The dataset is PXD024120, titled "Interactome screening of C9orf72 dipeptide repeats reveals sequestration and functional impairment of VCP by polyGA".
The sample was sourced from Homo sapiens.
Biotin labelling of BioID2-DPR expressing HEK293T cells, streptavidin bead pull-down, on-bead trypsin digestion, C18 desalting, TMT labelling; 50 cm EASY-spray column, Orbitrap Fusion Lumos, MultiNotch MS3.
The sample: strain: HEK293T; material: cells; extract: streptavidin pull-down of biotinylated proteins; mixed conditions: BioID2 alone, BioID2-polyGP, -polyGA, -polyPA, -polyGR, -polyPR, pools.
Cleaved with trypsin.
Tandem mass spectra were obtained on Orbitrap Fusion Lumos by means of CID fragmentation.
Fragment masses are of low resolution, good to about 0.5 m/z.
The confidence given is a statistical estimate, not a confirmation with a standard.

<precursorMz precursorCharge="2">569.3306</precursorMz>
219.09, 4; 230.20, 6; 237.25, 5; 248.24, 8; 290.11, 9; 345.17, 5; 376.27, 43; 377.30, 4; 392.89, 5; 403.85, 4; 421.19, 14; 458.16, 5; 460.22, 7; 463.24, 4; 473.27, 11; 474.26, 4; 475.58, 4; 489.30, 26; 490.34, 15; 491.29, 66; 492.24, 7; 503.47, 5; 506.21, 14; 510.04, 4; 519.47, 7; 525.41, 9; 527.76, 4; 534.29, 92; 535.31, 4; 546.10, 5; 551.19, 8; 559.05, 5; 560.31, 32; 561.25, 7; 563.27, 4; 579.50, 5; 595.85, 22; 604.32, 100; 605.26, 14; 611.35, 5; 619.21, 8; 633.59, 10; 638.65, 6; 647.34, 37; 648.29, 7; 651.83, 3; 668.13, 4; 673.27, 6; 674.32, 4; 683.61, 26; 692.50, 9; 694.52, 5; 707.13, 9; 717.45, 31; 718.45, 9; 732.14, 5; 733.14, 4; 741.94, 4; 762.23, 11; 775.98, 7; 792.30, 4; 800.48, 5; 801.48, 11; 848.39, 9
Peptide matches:
#1 AFAMIIDK(+229.16)	0.99
PTMs: a TMT 6/10/11-plex tag on K8 | Molecular formula: C50[13C]4H89N10[15N]O13S | Precursor mass error: -0.0 ppm | Intensity explained: 61% | Backbone bonds with an ion: 6 of 7 | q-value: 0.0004 | Order not fixed by the main ion series: A1-F2
Peak labels:
219.09, 4 [b2]; 230.20, 6 [unassigned]; 237.25, 5 [unassigned]; 248.24, 8 [unassigned]; 290.11, 9 [b3]; 345.17, 5 [unassigned]; 376.27, 43 [y1]; 377.30, 4 [y1 iso1]; 392.89, 5 [unassigned]; 403.85, 4 [unassigned]; 421.19, 14 [b4]; 458.16, 5 [unassigned]; 460.22, 7 [y6++]; 463.24, 4 [unassigned]; 473.27, 11 [y2-H2O]; 474.26, 4 [unassigned]; 475.58, 4 [unassigned]; 489.30, 26 [unassigned]; 490.34, 15 [unassigned]; 491.29, 66 [y2]; 492.24, 7 [y2 iso1]; 503.47, 5 [unassigned]; 506.21, 14 [unassigned]; 510.04, 4 [unassigned]; 519.47, 7 [unassigned]; 525.41, 9 [unassigned]; 527.76, 4 [unassigned]; 534.29, 92 [b5]; 535.31, 4 [b5 iso1]; 546.10, 5 [unassigned]; 551.19, 8 [unassigned]; 559.05, 5 [unassigned]; 560.31, 32 [prec-H2O++]; 561.25, 7 [unassigned]; 563.27, 4 [unassigned]; 579.50, 5 [unassigned]; 595.85, 22 [unassigned]; 604.32, 100 [y3]; 605.26, 14 [y3 iso1]; 611.35, 5 [unassigned]; 619.21, 8 [unassigned]; 633.59, 10 [unassigned]; 638.65, 6 [unassigned]; 647.34, 37 [b6]; 648.29, 7 [b6 iso1]; 651.83, 3 [unassigned]; 668.13, 4 [unassigned]; 673.27, 6 [unassigned]; 674.32, 4 [unassigned]; 683.61, 26 [unassigned]; 692.50, 9 [unassigned]; 694.52, 5 [unassigned]; 707.13, 9 [unassigned]; 717.45, 31 [y4]; 718.45, 9 [y4 iso1]; 732.14, 5 [unassigned]; 733.14, 4 [unassigned]; 741.94, 4 [unassigned]; 762.23, 11 [b7]; 775.98, 7 [unassigned]; 792.30, 4 [unassigned]; 800.48, 5 [unassigned]; 801.48, 11 [unassigned]; 848.39, 9 [y5]